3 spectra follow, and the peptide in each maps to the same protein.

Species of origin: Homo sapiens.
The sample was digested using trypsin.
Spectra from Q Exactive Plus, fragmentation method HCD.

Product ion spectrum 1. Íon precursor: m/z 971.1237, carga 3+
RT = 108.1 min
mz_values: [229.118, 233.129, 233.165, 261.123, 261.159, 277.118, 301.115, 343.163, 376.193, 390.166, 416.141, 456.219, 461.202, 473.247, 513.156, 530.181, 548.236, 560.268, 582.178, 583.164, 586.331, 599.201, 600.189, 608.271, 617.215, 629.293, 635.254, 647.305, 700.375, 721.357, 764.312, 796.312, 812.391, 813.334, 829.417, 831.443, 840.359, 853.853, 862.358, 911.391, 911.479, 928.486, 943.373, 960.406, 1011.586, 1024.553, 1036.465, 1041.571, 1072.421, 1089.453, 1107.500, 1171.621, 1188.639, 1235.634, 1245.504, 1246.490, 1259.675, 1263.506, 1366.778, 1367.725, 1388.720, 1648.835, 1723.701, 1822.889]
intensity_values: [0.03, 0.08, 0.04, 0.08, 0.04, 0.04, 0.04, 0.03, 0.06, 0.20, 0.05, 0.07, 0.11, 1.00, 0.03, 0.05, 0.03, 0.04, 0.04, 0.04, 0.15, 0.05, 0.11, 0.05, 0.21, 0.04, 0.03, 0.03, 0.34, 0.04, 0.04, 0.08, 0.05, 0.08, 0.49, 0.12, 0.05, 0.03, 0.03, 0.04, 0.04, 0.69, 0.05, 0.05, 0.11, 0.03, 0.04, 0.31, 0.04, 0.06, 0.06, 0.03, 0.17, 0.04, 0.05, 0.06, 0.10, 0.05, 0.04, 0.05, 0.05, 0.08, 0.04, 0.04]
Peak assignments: y(4) at 376.193, y(5) at 473.247, y(6) at 586.331, y(7) at 700.375, y(8) at 829.417, y(9) at 928.486, y(10) at 1041.571, y(11) at 1188.639, y(12) at 1259.675, y(13) at 1388.720, y(15) at 1648.835, y(17) at 1822.889, b(3) at 301.115, b(4) at 416.141, b(5) at 530.181, b(6) at 617.215, b(8) at 813.334, b(9) at 960.406, b(10) at 1089.453, b(12) at 1263.506, b(16) at 1723.701, y(5)-17 at 456.219, y(8)-17 at 812.391, y(10)-17 at 1024.553, y(11)-17 at 1171.621, b(5)-17 at 513.156, b(6)-18 at 599.201, b(6)-17 at 600.189, b(8)-17 at 796.312, b(9)-17 at 943.373, b(10)-17 at 1072.421, b(12)-18 at 1245.504, b(12)-17 at 1246.490, VE internal at 229.118, PY-28 internal at 233.129, FI-28 internal at 233.165, PY internal at 261.123, FI internal at 261.159, FE internal at 277.118, VEN internal at 343.163, PYE internal at 390.166, PYEA internal at 461.202, PVFES internal at 560.268, PYEAF internal at 608.271, PVFESS internal at 647.305, PYEAFI internal at 721.357
Best candidate: DANDNSPVFESSPYEAFIVENLPGGSR, probability 0.99

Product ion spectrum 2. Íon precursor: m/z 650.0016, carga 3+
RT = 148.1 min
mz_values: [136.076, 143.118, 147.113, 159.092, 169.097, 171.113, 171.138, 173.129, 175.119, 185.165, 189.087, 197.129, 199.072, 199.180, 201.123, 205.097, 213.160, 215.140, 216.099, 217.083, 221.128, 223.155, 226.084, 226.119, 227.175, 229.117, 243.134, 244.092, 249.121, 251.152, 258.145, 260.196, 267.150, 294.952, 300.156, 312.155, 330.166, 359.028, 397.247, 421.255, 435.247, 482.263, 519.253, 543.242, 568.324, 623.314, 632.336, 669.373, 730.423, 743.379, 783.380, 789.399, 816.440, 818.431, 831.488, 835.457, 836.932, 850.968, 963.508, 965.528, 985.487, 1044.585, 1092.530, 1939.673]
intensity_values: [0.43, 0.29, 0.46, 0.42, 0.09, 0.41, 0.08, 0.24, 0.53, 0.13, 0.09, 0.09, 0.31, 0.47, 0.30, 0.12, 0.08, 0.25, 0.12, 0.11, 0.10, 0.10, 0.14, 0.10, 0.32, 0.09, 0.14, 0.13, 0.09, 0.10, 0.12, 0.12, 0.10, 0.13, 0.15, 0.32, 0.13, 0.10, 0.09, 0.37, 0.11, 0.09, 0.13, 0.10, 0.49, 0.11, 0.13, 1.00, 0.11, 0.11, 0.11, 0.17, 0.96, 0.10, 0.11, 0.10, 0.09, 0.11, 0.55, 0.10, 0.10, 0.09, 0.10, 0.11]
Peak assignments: y(1) at 175.119, y(3) at 421.255, y(4) at 568.324, y(5) at 669.373, y(6) at 816.440, y(7) at 963.508, y(7)^2 at 482.263, b(2) at 217.083, b(3) at 330.166, b(9) at 985.487, b(2)-18 at 199.072, b(3)-18 at 312.155, a(2) at 189.087, GLE internal at 300.156
Best candidate: ESLIGLENEFFTFFVR, probability 0.99

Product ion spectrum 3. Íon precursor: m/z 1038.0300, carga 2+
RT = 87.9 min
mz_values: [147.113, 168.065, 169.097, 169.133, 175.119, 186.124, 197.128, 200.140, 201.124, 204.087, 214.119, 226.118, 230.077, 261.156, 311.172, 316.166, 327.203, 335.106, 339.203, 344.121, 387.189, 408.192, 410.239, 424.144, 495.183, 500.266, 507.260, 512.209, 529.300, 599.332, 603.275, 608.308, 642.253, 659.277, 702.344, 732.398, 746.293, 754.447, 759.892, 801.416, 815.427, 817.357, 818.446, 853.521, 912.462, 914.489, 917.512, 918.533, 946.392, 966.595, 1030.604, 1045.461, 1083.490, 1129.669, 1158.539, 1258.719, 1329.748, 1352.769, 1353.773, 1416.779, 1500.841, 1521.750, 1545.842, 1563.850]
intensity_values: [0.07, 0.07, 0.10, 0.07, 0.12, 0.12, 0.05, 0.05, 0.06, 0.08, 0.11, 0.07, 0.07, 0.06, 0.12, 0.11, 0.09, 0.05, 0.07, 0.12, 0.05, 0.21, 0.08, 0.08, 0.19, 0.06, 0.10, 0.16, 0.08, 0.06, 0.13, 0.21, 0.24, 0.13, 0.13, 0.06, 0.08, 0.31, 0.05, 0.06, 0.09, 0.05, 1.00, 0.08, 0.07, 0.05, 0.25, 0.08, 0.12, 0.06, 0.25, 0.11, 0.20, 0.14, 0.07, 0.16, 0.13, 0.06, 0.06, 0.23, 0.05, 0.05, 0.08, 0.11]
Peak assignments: y(1) at 147.113, y(2) at 261.156, y(3) at 408.192, y(4) at 507.260, y(5) at 608.308, y(7) at 818.446, y(8) at 917.512, y(9) at 1030.604, y(10) at 1129.669, y(11) at 1258.719, y(12) at 1329.748, y(13) at 1416.779, y(14) at 1563.850, b(3) at 230.077, b(4) at 344.121, b(6) at 512.209, b(7) at 659.277, b(9) at 817.357, b(10) at 946.392, b(11) at 1045.461, b(12) at 1158.539, y(7)-64 at 754.447, y(7)-17 at 801.416, y(8)-64 at 853.521, y(9)-64 at 966.595, y(14)-18 at 1545.842, y(17)-18^2 at 914.489, b(5)-17 at 424.144, b(6)-17 at 495.183, b(7)-17 at 642.253, PA internal at 169.097, VP-28 internal at 169.133, VP internal at 197.128, TV internal at 201.124, PAF internal at 316.166, SAEV internal at 387.189, PAFSAE internal at 603.275
Best candidate: DGGNPAFSAEVIVPITVM(+15.99)NK, probability 0.99

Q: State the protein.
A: Protocadherin Fat 1 (FAT1, Q14517).